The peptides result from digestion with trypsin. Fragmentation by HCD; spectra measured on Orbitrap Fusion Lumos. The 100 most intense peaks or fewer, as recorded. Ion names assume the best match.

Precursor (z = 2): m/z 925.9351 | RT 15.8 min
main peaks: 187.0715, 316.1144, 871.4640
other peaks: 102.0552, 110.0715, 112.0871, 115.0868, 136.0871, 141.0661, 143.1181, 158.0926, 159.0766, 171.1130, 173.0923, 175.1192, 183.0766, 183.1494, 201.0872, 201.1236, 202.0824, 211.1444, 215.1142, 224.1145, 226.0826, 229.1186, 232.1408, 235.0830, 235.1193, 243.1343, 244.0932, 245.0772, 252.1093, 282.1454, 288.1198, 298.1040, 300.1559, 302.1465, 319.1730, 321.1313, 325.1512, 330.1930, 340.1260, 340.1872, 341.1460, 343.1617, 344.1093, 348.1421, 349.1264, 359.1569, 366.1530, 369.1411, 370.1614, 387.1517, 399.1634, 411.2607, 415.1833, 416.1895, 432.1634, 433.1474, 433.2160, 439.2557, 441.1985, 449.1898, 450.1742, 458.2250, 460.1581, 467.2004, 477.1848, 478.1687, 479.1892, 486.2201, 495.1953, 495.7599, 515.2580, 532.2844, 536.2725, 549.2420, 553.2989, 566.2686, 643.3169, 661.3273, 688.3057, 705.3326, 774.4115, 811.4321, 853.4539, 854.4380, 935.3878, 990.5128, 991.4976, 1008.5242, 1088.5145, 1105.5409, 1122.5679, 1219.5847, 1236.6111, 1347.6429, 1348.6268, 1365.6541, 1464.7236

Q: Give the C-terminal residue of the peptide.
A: Arginine, written R.

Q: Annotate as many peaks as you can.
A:
| m/z | ion |
|---|---|
| 871.4640 | y8 |
| 316.1144 | b3 |
| 187.0715 | b2 |
| 532.2844 | y5 |
| 340.1872 | internal-PLE |
| 387.1517 | b4 |
| 110.0715 | Imm-H |
| 1008.5242 | y9 |
| 661.3273 | y6 |
| 201.0872 | internal-EA |
| 774.4115 | y7 |
| 245.0772 | internal-DE |
| 433.2160 | y4 |
| 854.4380 | y8-NH3 |
| 1365.6541 | y12 |
| 211.1444 | internal-PL |
| 1236.6111 | y11 |
| 183.1494 | internal-PL-CO |
| 175.1192 | y1 |
| 416.1895 | y4-NH3 |
| 159.0766 | a2 |
| 1122.5679 | y10 |
| 439.2557 | internal-PLEV |
| 319.1730 | y3 |
| 158.0926 | y1-NH3 |
| 298.1040 | b3-H2O |
| 102.0552 | Imm-E |
| 853.4539 | y8-H2O |
| 369.1411 | b4-H2O |
| 235.1193 | internal-HP |
| 302.1465 | y3-NH3 |
| 1219.5847 | y11-NH3 |
| 1348.6268 | y12-NH3 |
| 252.1093 | internal-NH |
| 229.1186 | internal-VE |
| 232.1408 | y2 |
| 1105.5409 | y10-NH3 |
| 486.2201 | b5 |
| 553.2989 | internal-PLEVN |
| 495.1953 | internal-ENNH |
| 143.1181 | internal-AV-CO |
| 1347.6429 | y12-H2O |
| 495.7599 | y9-H2O 2+ |
| 1464.7236 | y13 |
| 366.1530 | internal-NNH |
| 415.1833 | internal-DEAV |
| 288.1198 | a3 |
| 215.1142 | y2-NH3 |
| 643.3169 | y6-H2O |
| 224.1145 | internal-NH-CO |
| 343.1617 | internal-VEN |
| 171.1130 | internal-AV |
| 300.1559 | internal-EAV |
| 458.2250 | a5 |
| 243.1343 | internal-LE |
| 244.0932 | internal-EN |
| 173.0923 | internal-EA-CO |
| 515.2580 | y5-NH3 |
| 359.1569 | a4 |
| 226.0826 | internal-EN-H2O |
| 201.1236 | internal-VE-CO |
| 112.0871 | Imm-R-NH3 |
| 991.4976 | y9-NH3 |
| 282.1454 | internal-EAV-H2O |
| 990.5128 | y9-H2O |
| 202.0824 | internal-NS |
| 325.1512 | internal-VEN-H2O |
| 183.0766 | internal-EA-H2O |

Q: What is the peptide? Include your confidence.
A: ADEAVENNHPLEVNSGR (confidence 0.99)